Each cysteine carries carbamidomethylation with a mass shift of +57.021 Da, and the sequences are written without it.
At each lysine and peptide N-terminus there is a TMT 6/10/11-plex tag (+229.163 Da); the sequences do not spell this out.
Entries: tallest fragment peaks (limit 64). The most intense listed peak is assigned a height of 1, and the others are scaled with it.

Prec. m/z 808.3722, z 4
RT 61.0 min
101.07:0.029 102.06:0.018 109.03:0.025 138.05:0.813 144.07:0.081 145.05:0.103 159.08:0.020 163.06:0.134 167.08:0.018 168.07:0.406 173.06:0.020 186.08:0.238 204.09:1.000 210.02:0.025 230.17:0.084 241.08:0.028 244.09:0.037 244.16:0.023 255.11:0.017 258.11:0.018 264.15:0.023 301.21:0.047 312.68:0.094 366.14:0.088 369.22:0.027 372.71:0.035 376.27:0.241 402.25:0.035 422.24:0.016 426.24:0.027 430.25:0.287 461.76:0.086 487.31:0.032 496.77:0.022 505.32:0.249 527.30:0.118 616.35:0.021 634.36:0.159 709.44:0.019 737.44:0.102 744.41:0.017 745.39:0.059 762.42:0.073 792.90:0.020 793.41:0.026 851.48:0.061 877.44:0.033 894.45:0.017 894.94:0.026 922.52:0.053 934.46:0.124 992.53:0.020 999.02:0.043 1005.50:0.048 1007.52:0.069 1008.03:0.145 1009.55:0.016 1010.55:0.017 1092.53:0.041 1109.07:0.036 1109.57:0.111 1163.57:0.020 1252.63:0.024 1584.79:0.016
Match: AEPPLN(HexNAc2Hex5)ASAGDQEEK
Confidence: 0.90
Not ruled out: none
Modifications: an N-glycan of composition HexNAc2Hex5 on N6
Formula: C126[13C]8H218N22[15N]2O66
Theoretical neutral mass: 3229.4649 Da
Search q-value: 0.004
Annotation:
mz,ion
376.27,y1+ +K
505.32,y2+ +E
634.36,y3+ +E
762.42,y4+ +Q
877.44,y5+ +D
934.46,y6+ +G
1005.50,y7+ +A
1092.53,y8+ +S
1163.57,y9+ +A
1584.79,y13+
792.90,y13++
301.21,b1+ +A
430.25,b2+ +E
527.30,b3+ +P
737.44,b5+ +PL
851.48,b6+ +N
922.52,b7+ +A
1009.55,b8+ +S
1252.63,b11+ +AGD
487.31,y2-H2O+
244.16,y2-H2O++
616.35,y3-H2O+
744.41,y4-H2O+
745.39,y4-NH3+
372.71,y4-H2O++
992.53,b8-NH3+
402.25,a2+
709.44,a5+
138.05,HexNAc fragment
144.07,HexNAc fragment
168.07,HexNAc-2H2O
186.08,HexNAc-H2O
204.09,HexNAc
366.14,HexHexNAc
1007.52,Y0++
1109.07,Y1++
159.08,internal-AS
173.06,internal-GD
244.09,internal-DQ
258.11,internal-QE
422.24,internal-PPLN
101.07,immonium Q
102.06,immonium E
230.17,tag ion
793.41,y13++ isotope
1008.03,Y0++ isotope
1010.55,b8+ isotope

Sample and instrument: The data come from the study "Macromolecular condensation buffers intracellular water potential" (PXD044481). Biological source: Mus musculus. Conditions of this sample: material: primary lung fibroblasts; tmt channels: control, hypoosmotic, hyperosmotic, low temperature, high temperature (duplicates) mixed in one run. The proteins were cleaved with trypsin. Instrument: Q Exactive; fragmentation: HCD.